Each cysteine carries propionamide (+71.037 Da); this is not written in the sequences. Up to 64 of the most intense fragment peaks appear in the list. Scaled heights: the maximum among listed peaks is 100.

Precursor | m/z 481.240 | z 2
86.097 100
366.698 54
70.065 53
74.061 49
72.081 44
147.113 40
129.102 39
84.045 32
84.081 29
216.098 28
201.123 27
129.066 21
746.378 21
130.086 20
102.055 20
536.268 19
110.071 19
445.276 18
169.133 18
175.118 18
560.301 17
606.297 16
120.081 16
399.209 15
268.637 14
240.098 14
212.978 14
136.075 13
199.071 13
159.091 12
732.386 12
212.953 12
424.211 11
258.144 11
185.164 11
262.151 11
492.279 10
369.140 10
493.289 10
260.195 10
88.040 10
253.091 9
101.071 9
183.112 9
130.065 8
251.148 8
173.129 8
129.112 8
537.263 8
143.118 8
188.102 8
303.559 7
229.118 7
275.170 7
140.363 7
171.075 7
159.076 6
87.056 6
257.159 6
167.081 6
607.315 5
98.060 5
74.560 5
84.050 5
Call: TNWDGLQK 99%
Modifications: none; Chemical formula: C42H64N12O14; Calculated mass: 960.4665 Da; Backbone bonds with an ion: 5 of 7; Protein's organism: Bos taurus; Stretches of unproven order: T1-N2, G5-L6
Fragment ions: immonium L/I at 86.097 | a1 at 74.061 | y1 at 147.113 | y1-H2O at 129.102 | immonium Q-NH3 at 84.045 | immonium K-NH3 at 84.081 | b2 at 216.098 | y6 at 746.378 | y1-NH3 at 130.086 | y4 at 445.276 | y5 at 560.301 | b2-NH3 at 199.071 | immonium W at 159.091 | y2-NH3 at 258.144 | immonium D at 88.040 | immonium Q at 101.071 | a2 at 188.102 | y2 at 275.170 | immonium N at 87.056 | y2-H2O at 257.159

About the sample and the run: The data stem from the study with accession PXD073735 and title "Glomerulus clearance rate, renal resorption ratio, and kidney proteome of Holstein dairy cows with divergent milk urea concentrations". Source organism: Bos taurus. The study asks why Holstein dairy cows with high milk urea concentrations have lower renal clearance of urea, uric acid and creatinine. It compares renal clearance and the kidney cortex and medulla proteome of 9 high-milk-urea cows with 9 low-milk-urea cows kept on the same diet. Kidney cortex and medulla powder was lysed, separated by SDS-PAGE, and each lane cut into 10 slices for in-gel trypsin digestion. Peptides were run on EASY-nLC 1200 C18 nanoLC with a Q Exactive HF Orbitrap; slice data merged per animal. The sample: strain: German Holstein; material: kidney cortex and medulla; medium: total mixed ration, 15% crude protein. Cleavage enzyme: trypsin. Spectra were acquired on Q Exactive HF.